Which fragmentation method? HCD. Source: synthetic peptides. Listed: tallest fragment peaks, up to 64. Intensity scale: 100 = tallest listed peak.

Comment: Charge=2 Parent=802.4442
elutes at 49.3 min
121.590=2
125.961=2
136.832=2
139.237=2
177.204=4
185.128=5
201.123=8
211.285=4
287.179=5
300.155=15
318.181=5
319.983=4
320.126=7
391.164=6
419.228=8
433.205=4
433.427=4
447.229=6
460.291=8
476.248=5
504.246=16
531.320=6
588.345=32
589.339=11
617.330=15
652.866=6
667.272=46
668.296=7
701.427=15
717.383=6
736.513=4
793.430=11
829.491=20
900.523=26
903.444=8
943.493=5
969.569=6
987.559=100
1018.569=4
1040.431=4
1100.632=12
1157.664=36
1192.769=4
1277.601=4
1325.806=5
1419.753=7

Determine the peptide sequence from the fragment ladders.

The precursor is at m/z 802.4442, its charge is 2+, and its neutral mass is 1602.874 Da.

From the C-terminus, the y series, with water plus one proton (19.018) as its origin:
y 460.291: +441.273 = an open gap
y 531.320: +71.029 = A
y 588.345: +57.025 = G
y 701.427: +113.082 = L/I
y 829.491: +128.064 = Q
y 900.523: +71.032 = A
y 987.559: +87.036 = S
y 1100.632: +113.073 = L/I
y 1157.664: +57.032 = G
y 1419.753: +262.089 = perhaps D + F, or M + M (order unknown)
From the last y ion to the whole peptide (MH+): 184.13 = perhaps A + L/I (order unknown)

Reading the b ions from the N-terminus, with a proton (1.007) as the start:
b2 185.128: +184.121 = perhaps A + L/I (order unknown)
b3 300.155: +115.027 = D
b4 447.229: +147.074 = F
b5 504.246: +57.017 = G
b6 617.330: +113.084 = L/I
b 903.444: +286.114 = an open gap

These singly charged ions give only part of the sequence: [gap 184.121]DFGLSAQLGA[gap 441.273]. L is written for L/I.

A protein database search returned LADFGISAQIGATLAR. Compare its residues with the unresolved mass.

184.121 = LA (calculated 184.121)
441.273 = TLAR (calculated 441.270)
Peptide mass: 1602.873 Da (calculated).

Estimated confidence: high, 99%
Peak assignments: 987.56 is y10, 1157.66 is y12, 588.35 is y6, 900.52 is y9, 829.49 is y8, 504.25 is b5, 701.43 is y7, 617.33 is b6, 300.16 is b3, 1100.63 is y11, 793.43 is precursor-H2O²⁺, 419.23 is a4, 201.12 is int. IS, 460.29 is y4, 903.44 is b9, 1419.75 is y14, 320.13 is int. DFG, 652.87 is y13²⁺, 447.23 is b4, 531.32 is y5, 476.25 is a5, 185.13 is b2, 318.18 is int. FGI, 433.21 is int. DFGI